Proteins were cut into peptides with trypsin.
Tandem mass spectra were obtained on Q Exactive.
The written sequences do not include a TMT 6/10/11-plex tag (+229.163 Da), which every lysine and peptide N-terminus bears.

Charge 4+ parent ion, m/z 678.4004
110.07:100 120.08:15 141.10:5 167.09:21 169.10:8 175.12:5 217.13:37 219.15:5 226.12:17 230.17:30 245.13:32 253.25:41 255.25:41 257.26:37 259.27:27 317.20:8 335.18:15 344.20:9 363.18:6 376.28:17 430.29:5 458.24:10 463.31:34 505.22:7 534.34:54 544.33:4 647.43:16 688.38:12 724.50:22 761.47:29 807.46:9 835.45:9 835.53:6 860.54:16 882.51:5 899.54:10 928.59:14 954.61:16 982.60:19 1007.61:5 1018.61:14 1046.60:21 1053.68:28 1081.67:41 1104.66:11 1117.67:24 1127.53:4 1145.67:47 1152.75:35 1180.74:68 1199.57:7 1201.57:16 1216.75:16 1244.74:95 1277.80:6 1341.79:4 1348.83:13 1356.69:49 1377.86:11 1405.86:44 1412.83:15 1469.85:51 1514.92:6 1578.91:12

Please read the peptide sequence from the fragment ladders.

The neutral mass of the precursor (m/z 678.4004, 4+) is 2709.572 Da.

y fragments, read from the C-terminus, starting with one water and one proton (19.018):
y1 376.28: +357.26 = K(+229.16)
y2 463.31: +87.03 = S
y3 534.34: +71.03 = A
y4 647.43: +113.09 = L/I
y5 761.47: +114.04 = N
y6 860.54: +99.07 = V
y7 1007.61: +147.07 = F
y8 1104.66: +97.05 = P
How far from the last y ion to MH+? 1605.92 = a gap, not read here

The b ions, taken from the N-terminus, build up from a proton (1.007):
b(n) 899.54: +898.53 = a gap, not read here
b(n) 1046.60: +147.06 = F
b(n) 1145.67: +99.07 = V
b(n) 1244.74: +99.07 = V
b(n) 1341.79: +97.05 = P
b(n) 1412.83: +71.04 = A
b(n) 1469.85: +57.02 = G

Given the precursor mass, the b ion at 1469.85 and the y ion at 1104.66 break bonds that are 137.08 apart: H

Combined: <gap 898.53>FVVPAGHPFVNLASK. These steps give only the mass of each gap. I and L are not distinguished.

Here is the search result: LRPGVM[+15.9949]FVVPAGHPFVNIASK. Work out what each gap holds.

The gap of 898.53 is [+229.1629]-LRPGVM[+15.9949], calculated 898.526.
Calculated mass 2709.556 Da; observed 2709.572 Da.

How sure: high, 98%
Matched peaks: 110.07 imm(H), 1244.74 b9, 1180.74 b9-CH4SO, 534.34 y3, 1469.85 b12, 1145.67 b8, 1405.86 b12-CH4SO, 1081.67 b8-CH4SO, 463.31 y2, 230.17 intact tag, 761.47 y5, 1117.67 a8, 1046.60 b7, 982.60 b7-CH4SO, 226.12 int PAG, 376.28 y1, 860.54 y6, 647.43 y4, 1412.83 b11, 120.08 imm(F), 1018.61 a7, 1348.83 b11-CH4SO, 1104.66 y8, 458.24 int PFVN, 899.54 b6, 344.20 int PFV, 363.18 int PAGH, 1277.80 b10-CH4SO, 1007.61 y7, 882.51 b6-NH3, 1341.79 b10